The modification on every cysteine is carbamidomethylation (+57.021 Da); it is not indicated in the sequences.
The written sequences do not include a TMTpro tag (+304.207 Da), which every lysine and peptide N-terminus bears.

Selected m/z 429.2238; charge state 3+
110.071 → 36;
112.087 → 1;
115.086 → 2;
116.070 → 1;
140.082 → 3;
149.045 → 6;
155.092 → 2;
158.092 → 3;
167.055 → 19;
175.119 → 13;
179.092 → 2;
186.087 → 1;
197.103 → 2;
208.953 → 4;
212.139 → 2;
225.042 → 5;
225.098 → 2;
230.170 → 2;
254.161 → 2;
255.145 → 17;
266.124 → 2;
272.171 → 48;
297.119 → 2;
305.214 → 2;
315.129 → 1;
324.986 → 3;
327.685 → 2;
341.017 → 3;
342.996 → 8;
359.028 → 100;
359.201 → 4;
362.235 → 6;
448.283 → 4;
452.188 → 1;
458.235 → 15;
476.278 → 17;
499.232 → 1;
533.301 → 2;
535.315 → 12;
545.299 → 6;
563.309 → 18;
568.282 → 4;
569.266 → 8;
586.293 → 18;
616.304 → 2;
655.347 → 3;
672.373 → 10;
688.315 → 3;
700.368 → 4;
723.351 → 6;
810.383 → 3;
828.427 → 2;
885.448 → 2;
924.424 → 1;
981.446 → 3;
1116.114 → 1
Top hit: GNSHQGEPR - 99%
Molecular formula: C46[13C]7H85N17[15N]2O18; Calculated mass: 1284.6496 Da; Mass error: +0.0 ppm; Bonds covered: 8 of 8; Termini: one end was not made by the enzyme; Stretches of unproven order: none
Identified fragments: {"y2": 272.171, "H immonium": 110.071, "b3": 563.309, "y5": 586.293, "y2-NH3": 255.145, "b2": 476.278, "y4": 458.235, "y1": 175.119, "a3": 535.315, "a4": 672.373, "y5-NH3": 569.266, "y6": 723.351, "b1": 362.235, "b3-H2O": 545.299, "b4": 700.368, "y5-H2O": 568.282, "a2": 448.283, "y1-NH3": 158.092, "y7": 810.383, "b5": 828.427, "internal SH": 225.098, "internal SH-CO": 197.103, "intact tag": 305.214, "internal QGE-H2O": 297.119, "b6": 885.448, "y2-H2O": 254.161, "internal HQ": 266.124, "internal QGE": 315.129, "y8": 924.424, "internal HQGE": 452.188, "internal QG": 186.087, "R-NH3 immonium": 112.087, "b7-NH3++": 499.232}

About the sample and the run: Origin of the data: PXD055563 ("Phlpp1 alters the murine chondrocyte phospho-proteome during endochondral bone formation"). Species sampled: Mus musculus. Recorded for this sample: material: chondrocytes; extract: total protein (unenriched); fraction: 12. Proteins were subjected to digestion with trypsin. Instrument: Orbitrap Fusion Lumos.